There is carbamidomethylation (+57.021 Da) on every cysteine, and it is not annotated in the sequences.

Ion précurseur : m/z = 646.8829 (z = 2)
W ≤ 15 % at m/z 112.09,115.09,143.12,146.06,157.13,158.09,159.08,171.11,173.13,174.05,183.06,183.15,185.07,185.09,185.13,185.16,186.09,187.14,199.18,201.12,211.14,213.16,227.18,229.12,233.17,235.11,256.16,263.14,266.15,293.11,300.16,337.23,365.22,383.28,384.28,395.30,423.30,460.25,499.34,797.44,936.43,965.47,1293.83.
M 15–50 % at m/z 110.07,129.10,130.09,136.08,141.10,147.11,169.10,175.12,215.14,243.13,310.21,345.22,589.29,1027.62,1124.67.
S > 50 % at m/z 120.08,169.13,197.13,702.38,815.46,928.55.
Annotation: 112.09 is R-17 immonium, 141.10 is a2, 158.09 is y1-17, 169.10 is b2, 175.12 is y1, 266.15 is b3, 310.21 is int PVL, 337.23 is a4, 345.22 is y3, 365.22 is b4, 423.30 is int PVLI, 460.25 is y4, 589.29 is y5, 702.38 is y6, 797.44 is y7-18, 815.46 is y7, 928.55 is y8, 1027.62 is y9, 1124.67 is y10
First choice: PAPVLILEDAVR
Estimated confidence: 0.99
Elemental formula: C59H101N15O17; Calculated mass: 1291.7500 Da; Mass error: +1.0 ppm; Intensity explained: 45%; Bond coverage: 9 of 11; Measured neutral mass: 1291.751 Da; Residues whose order the peaks leave open: P1-A2, A10-V11

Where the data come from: Species in the dataset: Spodoptera frugiperda and Trichoplusia ni. Experimental condition: strain: Sf21; material: cells; extract: tryptic peptides, high pH reversed-phase prefractionated; method: MaxQuant Andromeda peak list, HCD FTMS. The proteins were cleaved with trypsin. These are deconvoluted peaks, so an ion of higher charge, the precursor included, can appear at its 1+ m/z.